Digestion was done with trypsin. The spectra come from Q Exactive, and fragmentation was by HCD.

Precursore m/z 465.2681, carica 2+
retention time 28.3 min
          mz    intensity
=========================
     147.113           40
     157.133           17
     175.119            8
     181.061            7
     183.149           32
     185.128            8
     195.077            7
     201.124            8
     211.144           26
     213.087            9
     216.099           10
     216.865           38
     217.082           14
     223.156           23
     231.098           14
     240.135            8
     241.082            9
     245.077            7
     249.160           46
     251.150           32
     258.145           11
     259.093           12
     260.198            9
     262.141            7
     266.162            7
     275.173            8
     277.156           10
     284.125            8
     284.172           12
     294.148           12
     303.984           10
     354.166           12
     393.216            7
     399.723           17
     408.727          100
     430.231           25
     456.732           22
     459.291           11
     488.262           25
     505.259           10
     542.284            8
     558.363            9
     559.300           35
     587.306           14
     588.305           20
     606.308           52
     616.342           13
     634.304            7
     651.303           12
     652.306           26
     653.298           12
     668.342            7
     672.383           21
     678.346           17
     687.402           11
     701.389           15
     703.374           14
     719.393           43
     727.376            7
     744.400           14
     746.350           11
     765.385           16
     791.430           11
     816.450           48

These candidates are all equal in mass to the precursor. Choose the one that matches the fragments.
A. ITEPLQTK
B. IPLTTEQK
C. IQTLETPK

Final answer: B, IPLTTEQK. Looking at matched b and y ions, we get 3 for A, 8 for B and 3 for C.

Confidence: confident, 99%
Peak identities: y7++ = 408.727, y5 = 606.308, y7 = 816.450, y6 = 719.393, y1 = 147.113, a2 = 183.149, b2 = 211.144, y5-H2O = 588.305, y7-H2O++ = 399.723, y6-H2O = 701.389, y2-NH3 = 258.145, y4 = 505.259, internal-PLTTE = 542.284, y2 = 275.173